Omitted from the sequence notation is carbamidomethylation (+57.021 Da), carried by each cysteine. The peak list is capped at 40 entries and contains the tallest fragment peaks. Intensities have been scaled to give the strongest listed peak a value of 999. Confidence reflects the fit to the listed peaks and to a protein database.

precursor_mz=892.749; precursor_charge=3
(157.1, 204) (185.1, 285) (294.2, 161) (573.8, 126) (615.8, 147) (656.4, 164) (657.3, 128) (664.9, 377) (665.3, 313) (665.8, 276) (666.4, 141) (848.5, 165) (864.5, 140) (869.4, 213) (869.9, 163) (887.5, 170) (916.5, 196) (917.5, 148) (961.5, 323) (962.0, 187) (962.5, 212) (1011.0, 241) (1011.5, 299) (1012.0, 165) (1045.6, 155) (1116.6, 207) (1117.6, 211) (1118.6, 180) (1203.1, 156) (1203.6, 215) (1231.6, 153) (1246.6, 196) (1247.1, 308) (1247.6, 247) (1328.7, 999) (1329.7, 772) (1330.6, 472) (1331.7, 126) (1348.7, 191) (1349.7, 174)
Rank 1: unassigned
Neutral mass: 2675.225 Da

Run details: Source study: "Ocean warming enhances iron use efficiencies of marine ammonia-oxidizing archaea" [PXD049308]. The sample was obtained from Nitrosopumilus maritimus SCM1. Conditions of this sample: strain: SCM1; material: whole cells; medium: trace metal clean medium with 1 mM ammonia. Protease for the digest: trypsin. Acquisition instrument: Orbitrap Fusion. MS2 resolution: low (0.5 m/z tolerance).